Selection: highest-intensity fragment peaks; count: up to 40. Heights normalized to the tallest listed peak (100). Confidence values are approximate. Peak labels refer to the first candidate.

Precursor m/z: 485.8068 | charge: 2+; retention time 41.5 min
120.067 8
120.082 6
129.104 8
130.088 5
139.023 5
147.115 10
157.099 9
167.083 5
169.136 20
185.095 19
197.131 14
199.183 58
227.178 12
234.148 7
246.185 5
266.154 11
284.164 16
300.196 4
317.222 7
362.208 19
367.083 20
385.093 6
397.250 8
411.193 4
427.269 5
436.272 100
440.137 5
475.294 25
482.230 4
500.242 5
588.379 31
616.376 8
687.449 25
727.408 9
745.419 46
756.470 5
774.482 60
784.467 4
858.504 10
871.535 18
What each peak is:
ion	m/z
y1-18	129.104
y1-17	130.088
y1	147.115
internal PS-28	157.099
internal PS-18	167.083
a2	169.136
internal PS	185.095
b2	197.131
internal II-28	199.183
internal II	227.178
y2	234.148
b3-18	266.154
b3	284.164
internal SVI	300.196
y4	362.208
internal PSVI	397.250
y9-18^2+	427.269
y9^2+	436.272
y5	475.294
y6	588.379
y7	687.449
y8-18	756.470
y8	774.482
y9	871.535
First choice: VPSVIIGASK
Confidence: very strong, 99%
Mods: none; Elemental formula: C44H79N11O13; Mass error: +13.6 ppm; Explained intensity: 76%; Bond coverage: 8 of 9; Order taken from the database: G7-A8

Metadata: Sample details: material: bacterial cells; medium: meat simulation medium; time: exponential growth phase. Protease for the digest: trypsin. The fragmentation method was HCD, and the measurements were made on Q Exactive HF-X.